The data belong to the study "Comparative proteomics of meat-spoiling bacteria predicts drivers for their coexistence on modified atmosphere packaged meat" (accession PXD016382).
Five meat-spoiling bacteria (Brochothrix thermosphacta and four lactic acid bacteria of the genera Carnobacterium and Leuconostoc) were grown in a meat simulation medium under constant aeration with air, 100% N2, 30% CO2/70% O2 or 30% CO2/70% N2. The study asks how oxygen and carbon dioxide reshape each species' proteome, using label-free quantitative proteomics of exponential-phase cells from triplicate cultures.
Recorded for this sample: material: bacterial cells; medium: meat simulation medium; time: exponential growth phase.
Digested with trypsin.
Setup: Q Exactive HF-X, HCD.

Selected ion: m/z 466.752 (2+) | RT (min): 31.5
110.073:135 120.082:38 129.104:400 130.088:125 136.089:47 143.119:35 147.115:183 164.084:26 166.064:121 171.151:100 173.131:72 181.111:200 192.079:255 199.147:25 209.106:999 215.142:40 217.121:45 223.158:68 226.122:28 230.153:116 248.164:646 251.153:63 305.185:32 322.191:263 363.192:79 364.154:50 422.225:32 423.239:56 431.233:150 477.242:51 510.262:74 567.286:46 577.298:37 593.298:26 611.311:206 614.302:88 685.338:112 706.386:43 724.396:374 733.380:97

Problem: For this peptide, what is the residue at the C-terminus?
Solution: Lysine (K).

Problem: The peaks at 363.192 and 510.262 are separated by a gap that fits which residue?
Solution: The gap is 147.070, which matches phenylalanine (F), residue mass 147.068.

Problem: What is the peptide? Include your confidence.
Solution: AHITFDTK
Probability: 0.99
Alternative assignments: none close

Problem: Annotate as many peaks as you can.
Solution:
110.073: imm(H)
120.082: imm(F)
129.104: y1-H2O
130.088: y1-NH3
147.115: y1
181.111: a2
209.106: b2
215.142: int(IT)
223.158: int(HI-CO)
230.153: y2-H2O
248.164: y2
251.153: int(HI)
322.191: b3
363.192: y3
364.154: int(TFD)
422.225: y7-H2O++
423.239: b4
431.233: y7++
477.242: int(ITFD)
510.262: y4
593.298: y5-H2O
611.311: y5
685.338: b6
706.386: y6-H2O
724.396: y6